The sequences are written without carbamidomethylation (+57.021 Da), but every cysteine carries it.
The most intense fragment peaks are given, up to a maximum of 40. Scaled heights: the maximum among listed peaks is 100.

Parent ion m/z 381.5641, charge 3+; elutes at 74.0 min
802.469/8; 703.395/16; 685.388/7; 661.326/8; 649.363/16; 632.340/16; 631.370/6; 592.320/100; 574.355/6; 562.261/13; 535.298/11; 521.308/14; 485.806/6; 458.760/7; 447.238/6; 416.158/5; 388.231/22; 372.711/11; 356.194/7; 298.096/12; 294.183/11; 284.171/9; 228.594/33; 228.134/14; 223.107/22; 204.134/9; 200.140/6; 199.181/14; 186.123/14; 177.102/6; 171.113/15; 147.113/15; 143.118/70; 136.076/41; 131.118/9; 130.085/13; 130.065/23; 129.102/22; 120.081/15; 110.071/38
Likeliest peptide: LLNVEKEIGK [high, 90%]
Formula: C51H91N13O16 | Monoisotopic mass: 1141.6707 Da | Mass error: -0.2 ppm | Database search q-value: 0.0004 | Protein's organism: Saccharomyces cerevisiae
Matched peaks:
  129.102 y1-H2O
  130.085 y1-NH3
  147.113 y1
  186.123 y2-H2O
  199.181 a2
  204.134 y2
  458.760 y8++
  574.355 y5
  685.388 y6-H2O
  703.395 y6
  802.469 y7

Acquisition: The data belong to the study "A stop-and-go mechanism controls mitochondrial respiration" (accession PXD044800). Taxonomy: Saccharomyces cerevisiae. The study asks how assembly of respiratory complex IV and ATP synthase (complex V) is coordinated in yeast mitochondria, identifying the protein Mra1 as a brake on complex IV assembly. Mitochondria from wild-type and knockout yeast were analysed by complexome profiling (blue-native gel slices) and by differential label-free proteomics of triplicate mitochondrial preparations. Sample details: material: mitochondria. Digest: trypsin. Data were collected on Orbitrap Exploris 480.